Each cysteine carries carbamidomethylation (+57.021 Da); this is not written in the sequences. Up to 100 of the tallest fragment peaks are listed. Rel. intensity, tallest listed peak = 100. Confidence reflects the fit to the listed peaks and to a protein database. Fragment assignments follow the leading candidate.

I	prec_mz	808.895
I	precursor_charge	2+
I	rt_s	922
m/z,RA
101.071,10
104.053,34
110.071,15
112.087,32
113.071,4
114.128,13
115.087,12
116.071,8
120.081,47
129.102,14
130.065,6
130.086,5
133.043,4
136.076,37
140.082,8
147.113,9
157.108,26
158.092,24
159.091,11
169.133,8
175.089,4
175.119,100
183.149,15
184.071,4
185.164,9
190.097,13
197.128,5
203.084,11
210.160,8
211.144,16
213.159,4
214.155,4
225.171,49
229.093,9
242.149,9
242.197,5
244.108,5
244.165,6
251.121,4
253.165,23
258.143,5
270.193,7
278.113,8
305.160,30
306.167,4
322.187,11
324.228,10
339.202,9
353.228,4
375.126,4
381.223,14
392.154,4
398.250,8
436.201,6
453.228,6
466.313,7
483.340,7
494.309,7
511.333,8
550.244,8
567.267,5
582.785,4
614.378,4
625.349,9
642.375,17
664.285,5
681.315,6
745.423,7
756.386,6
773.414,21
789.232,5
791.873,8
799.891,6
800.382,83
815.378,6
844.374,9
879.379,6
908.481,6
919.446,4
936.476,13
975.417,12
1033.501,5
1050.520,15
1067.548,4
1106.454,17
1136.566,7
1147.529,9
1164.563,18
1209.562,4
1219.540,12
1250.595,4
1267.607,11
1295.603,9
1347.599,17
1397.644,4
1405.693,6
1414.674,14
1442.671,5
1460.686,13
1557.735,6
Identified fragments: 175.12 y1; 800.38 precursor-NH3++; 120.08 imm F; 136.08 imm Y; 104.05 imm M; 112.09 imm R-NH3; 305.16 y2-NH3; 157.11 y1-H2O; 158.09 y1-NH3; 253.17 b2-NH3; 773.41 b6; 1164.56 b9; 642.38 b5; 1347.60 y10; 1106.45 y8; 1050.52 b8; 381.22 b3-NH3; 1414.67 a11; 936.48 b7; 1460.69 y11; 1219.54 y9; 975.42 y7; 322.19 y2; 1267.61 a10; 101.07 imm Q; 229.09 NN internal; 625.35 b5-NH3; 844.37 y6; 242.15 LQ internal; 1295.60 b10; 1147.53 b9-NH3; 550.24 y4-NH3; 398.25 b3; 511.33 b4; 278.11 YN internal; 494.31 b4-NH3; 270.19 b2; 483.34 a4; 1136.57 a9; 745.42 a6; 453.23 y3; 799.89 precursor-H2O++; 756.39 b6-NH3; 908.48 a7; 681.32 y5; 436.20 y3-NH3; 1442.67 b11; 567.27 y4; 664.29 y5-NH3; 242.20 a2; 1033.50 b8-NH3; 582.79 b9++; 614.38 a5; 392.15 YNN internal; 214.16 LQ-CO internal; 919.45 b7-NH3
ID: RLQLMMYNNMFR
Estimated confidence: 99%
Other contenders: n/a
Explained intensity: 70%
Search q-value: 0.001
Order not fixed by the main ion series: none

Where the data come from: The sample was digested using trypsin. Which instrument? Q Exactive.